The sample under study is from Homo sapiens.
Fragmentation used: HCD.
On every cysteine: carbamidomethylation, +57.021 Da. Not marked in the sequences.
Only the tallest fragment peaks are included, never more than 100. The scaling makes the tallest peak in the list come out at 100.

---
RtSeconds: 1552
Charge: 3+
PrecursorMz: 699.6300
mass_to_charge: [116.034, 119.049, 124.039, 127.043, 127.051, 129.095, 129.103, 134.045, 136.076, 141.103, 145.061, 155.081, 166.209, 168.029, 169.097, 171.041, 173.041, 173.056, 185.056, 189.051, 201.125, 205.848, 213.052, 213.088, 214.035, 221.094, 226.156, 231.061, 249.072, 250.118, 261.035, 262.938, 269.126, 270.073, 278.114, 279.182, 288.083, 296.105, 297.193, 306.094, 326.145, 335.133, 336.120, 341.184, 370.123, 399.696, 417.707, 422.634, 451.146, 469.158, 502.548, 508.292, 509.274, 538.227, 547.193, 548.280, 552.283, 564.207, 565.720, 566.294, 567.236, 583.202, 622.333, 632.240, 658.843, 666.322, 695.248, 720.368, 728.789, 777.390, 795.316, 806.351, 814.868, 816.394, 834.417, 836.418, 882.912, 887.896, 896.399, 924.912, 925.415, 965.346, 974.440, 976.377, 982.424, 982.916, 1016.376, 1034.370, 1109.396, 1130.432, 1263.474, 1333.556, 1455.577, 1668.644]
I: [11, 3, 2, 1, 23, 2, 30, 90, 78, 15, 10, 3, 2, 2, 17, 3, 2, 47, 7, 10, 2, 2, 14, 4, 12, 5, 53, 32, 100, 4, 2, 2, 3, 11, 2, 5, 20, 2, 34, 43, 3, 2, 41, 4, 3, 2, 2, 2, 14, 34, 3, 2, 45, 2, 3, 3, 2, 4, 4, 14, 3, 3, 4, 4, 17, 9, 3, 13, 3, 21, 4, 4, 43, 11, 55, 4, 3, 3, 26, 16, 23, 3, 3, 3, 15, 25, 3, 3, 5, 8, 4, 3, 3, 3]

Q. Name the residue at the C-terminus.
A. Aspartate, symbol D.

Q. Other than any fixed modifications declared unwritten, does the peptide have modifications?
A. No reportable modification.

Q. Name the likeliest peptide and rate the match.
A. APKPDGPGGGPGGSHMGGNYGDD
Chance of being right: 0.99

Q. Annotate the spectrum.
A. y1-H2O at 116.03; int GS-H2O at 127.05; y1 at 134.05; imm(Y) at 136.08; a2 at 141.10; int GS at 145.06; int GP at 155.08; b2 at 169.10; int DG at 173.06; int PD at 213.09; int YG at 221.09; int PK at 226.16; y2-H2O at 231.06; y2 at 249.07; int NY-CO at 250.12; int GPGG at 269.13; int NY at 278.11; b3-H2O at 279.18; y3-H2O at 288.08; b3 at 297.19; y3 at 306.09; int GNY at 335.13; int YGD at 336.12; int KPD at 341.18; b10^2 at 417.71; y4-H2O at 451.15; y4 at 469.16; b5 at 509.27; b6-H2O at 548.28; b6 at 566.29; int PGGSHM at 567.24; y5 at 583.20; y13^2 at 632.24; b8 at 720.37; b9 at 777.39; b19-NH3^2 at 806.35; b19^2 at 814.87; b10-H2O at 816.39; b10 at 834.42; b20^2 at 896.40; b21^2 at 924.91; b21^2+i at 925.42; y9 at 965.35; b22^2 at 982.42; y10-H2O at 1034.37; y11 at 1109.40; y13 at 1263.47

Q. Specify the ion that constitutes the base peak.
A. m/z 249.072 corresponds to y2, i.e. the last 2 residues (DD), charge 1+.

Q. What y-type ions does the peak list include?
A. y1, y2, y3, y4, y5, y9, y11 and y13.

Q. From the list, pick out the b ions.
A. b2, b3, b5, b6, b8, b9, b10, b19, b20, b21 and b22.

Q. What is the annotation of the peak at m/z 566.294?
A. m/z 566.294 is identified as b6, representing the first 6 residues (APKPDG), charge 1+.